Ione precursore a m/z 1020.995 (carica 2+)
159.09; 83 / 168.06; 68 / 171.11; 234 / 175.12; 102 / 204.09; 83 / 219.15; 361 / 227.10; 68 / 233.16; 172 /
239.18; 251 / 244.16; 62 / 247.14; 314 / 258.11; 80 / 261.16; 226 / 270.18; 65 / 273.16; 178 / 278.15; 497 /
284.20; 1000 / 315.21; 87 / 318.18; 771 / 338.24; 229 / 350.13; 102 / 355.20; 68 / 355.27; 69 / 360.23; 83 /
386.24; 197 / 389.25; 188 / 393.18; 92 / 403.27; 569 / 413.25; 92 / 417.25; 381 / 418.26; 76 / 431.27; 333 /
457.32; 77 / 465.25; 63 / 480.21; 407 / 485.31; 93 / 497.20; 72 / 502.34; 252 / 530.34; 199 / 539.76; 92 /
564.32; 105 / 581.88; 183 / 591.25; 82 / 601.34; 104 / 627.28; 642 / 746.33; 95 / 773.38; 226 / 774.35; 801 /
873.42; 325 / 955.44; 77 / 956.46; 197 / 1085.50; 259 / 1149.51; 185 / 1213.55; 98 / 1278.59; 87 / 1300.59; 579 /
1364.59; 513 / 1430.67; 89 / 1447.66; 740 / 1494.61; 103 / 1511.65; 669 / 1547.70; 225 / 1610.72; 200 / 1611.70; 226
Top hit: LGLFVFSQEM(+15.99)VFFSDMK (confidence 99%)
Molecular formula: C96H141N19O26S2; Theoretical neutral mass: 2039.9737 Da; Matched intensity: 76%; Bonds covered: 12 of 16; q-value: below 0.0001; Protein match: Thrombospondin-1 (Thbs1, P35441); Residues: 1148-1164; Protein's organism: Mus musculus; Order not shown by the fragments: L1-G2, S7-Q8, E9-M10, M16-K17
Fragment ions:
159.09; 83 ? / 168.06; 68 ? / 171.11; 234 b(2) / 175.12; 102 ? / 204.09; 83 ? / 219.15; 361 FV-CO internal / 227.10; 68 ? / 233.16; 172 LF-CO internal /
239.18; 251 ? / 244.16; 62 ? / 247.14; 314 FV internal / 258.11; 80 QE internal / 261.16; 226 LF internal / 270.18; 65 ? / 273.16; 178 ? / 278.15; 497 y(2) /
284.20; 1000 b(3) / 315.21; 87 ? / 318.18; 771 GLF internal / 338.24; 229 ? / 350.13; 102 FSD internal / 355.20; 68 ? / 355.27; 69 ? / 360.23; 83 LFV internal /
386.24; 197 ? / 389.25; 188 ? / 393.18; 92 y(3) / 403.27; 569 a(4) / 413.25; 92 b(4)-H2O / 417.25; 381 GLFV internal / 418.26; 76 ? / 431.27; 333 b(4) /
457.32; 77 ? / 465.25; 63 ? / 480.21; 407 y(4) / 485.31; 93 ? / 497.20; 72 FFSD internal / 502.34; 252 a(5) / 530.34; 199 b(5) / 539.76; 92 ? /
564.32; 105 ? / 581.88; 183 ? / 591.25; 82 ? / 601.34; 104 ? / 627.28; 642 y(5) / 746.33; 95 ? / 773.38; 226 ? / 774.35; 801 y(6) /
873.42; 325 y(7) / 955.44; 77 y(16)-H2O++ / 956.46; 197 y(8)-CH4SO / 1085.50; 259 y(9)-CH4SO / 1149.51; 185 y(9) / 1213.55; 98 y(10)-CH4SO / 1278.59; 87 ? / 1300.59; 579 y(11)-CH4SO /
1364.59; 513 y(11) / 1430.67; 89 ? / 1447.66; 740 y(12)-CH4SO / 1494.61; 103 y(12)-NH3 / 1511.65; 669 y(12) / 1547.70; 225 ? / 1610.72; 200 y(13) / 1611.70; 226 ?

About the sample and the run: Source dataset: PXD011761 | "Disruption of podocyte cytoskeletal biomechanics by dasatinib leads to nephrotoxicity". The biological source of the sample is Mus musculus. Experimental condition: strain: conditionally immortalized mouse podocyte line; material: differentiated podocytes (cultured cells); treatment: dasatinib; dose: 2 µM; time: 1 h treatment; extract: phosphotyrosine immunoprecipitation, in-gel trypsin digest. The digesting enzyme was trypsin. Instrument used: Q Exactive.